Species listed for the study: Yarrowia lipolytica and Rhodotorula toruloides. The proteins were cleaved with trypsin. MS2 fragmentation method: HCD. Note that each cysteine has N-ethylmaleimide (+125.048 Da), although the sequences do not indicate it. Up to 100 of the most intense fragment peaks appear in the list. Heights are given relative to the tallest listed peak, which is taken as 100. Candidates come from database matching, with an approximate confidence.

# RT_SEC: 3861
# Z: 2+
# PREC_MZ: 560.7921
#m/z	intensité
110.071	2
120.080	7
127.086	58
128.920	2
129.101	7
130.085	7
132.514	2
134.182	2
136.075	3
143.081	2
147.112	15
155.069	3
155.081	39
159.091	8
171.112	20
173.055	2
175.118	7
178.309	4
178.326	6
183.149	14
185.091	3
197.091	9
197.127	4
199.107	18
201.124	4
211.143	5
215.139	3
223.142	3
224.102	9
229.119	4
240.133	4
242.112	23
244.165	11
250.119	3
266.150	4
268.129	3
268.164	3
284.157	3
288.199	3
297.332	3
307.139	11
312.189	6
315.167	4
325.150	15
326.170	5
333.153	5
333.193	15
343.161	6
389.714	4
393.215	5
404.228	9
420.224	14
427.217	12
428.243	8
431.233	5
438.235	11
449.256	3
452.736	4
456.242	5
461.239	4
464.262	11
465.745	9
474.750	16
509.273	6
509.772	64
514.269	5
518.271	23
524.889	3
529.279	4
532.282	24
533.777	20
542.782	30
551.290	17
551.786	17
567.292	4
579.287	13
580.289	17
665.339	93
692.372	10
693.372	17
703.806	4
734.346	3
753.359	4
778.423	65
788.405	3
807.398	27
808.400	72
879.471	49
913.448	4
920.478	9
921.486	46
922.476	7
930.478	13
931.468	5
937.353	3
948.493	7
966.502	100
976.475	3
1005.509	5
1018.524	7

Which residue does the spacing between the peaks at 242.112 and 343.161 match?
The distance between the peaks is 101.049, which fits the residue mass of threonine (T), 101.048.

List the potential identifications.
GPSTLFNAWK (confidence 99%)

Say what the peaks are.
  147.112 y1
  333.193 y2
  404.228 y3
  518.271 y4
  665.339 y5
  778.423 y6
  389.714 y6^2+
  879.471 y7
  966.502 y8
  532.282 y9^2+
  155.081 b2
  242.112 b3
  343.161 b4
  456.242 b5
  129.101 y1-H2O
  130.085 y1-NH3
  431.233 y7-H2O^2+
  948.493 y8-H2O
  474.750 y8-H2O^2+
  224.102 b3-H2O
  325.150 b4-H2O
  438.235 b5-H2O
  127.086 a2
  315.167 a4
  551.786 prec-H2O^2+
  185.091 PS internal
  197.127 TL-H2O internal
  215.139 TL internal
  333.153 FNA internal
  120.080 immonium F
  159.091 immonium W
Looks chimeric with: TPIDIDAAFR (2+), giving y1 175.118, b2 199.107, b3 312.189, b4 427.217, y4 464.262, y5 579.287, y6 692.372, y7 807.398, y8 920.478